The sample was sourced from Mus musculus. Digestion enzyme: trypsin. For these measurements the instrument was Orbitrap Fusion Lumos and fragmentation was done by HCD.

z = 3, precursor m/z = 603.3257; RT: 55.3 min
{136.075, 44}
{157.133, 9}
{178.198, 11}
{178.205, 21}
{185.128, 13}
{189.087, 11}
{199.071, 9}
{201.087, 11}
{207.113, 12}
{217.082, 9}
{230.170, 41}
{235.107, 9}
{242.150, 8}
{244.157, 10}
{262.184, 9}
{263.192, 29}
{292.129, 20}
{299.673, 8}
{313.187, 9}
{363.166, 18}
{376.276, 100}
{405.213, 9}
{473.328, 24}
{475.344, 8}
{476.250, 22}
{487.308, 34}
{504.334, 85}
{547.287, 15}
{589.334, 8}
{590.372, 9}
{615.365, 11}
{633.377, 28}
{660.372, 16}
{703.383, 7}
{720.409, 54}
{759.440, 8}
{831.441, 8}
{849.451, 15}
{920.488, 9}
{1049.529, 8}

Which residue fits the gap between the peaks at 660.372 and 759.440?
The observed gap, 99.068, agrees with the residue mass of valine (V), 99.068.

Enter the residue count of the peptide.
14 residues in total.

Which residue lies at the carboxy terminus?
That is lysine (K).

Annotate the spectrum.
376.28 → y1 +K[+229.1629]
504.33 → y2 +Q
633.38 → y3 +E
720.41 → y4 +S
849.45 → y5 +E
920.49 → y6 +A
1049.53 → y7 +E
185.13 → b2 +IA
476.25 → b4 +YQ
589.33 → b5 +L
660.37 → b6 +A
759.44 → b7 +V
487.31 → y2-NH3
244.16 → y2-NH3++
615.37 → y3-H2O
703.38 → y4-NH3
831.44 → y5-H2O
157.13 → a2
189.09 → internal ES-CO
199.07 → internal ES-H2O
201.09 → internal EA
207.11 → internal AY-CO
217.08 → internal ES
235.11 → internal AY
242.15 → internal QL
292.13 → internal YQ
313.19 → internal QLA
363.17 → internal AYQ
405.21 → internal YQL
136.08 → imm Y
230.17 → cleaved tag

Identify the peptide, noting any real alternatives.
- IAYQLAVEAESEQK[+229.1629] [0.99]

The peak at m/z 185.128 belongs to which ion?
That's b2 at m/z 185.128, in other words the first 2 residues (IA), charge 1+.

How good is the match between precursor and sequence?
m/z calculated: 603.3262. Resulting error: -0.8 ppm.

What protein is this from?
Coatomer subunit beta' (Copb2, O55029), residues 656 to 669.

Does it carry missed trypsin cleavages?
No missed sites.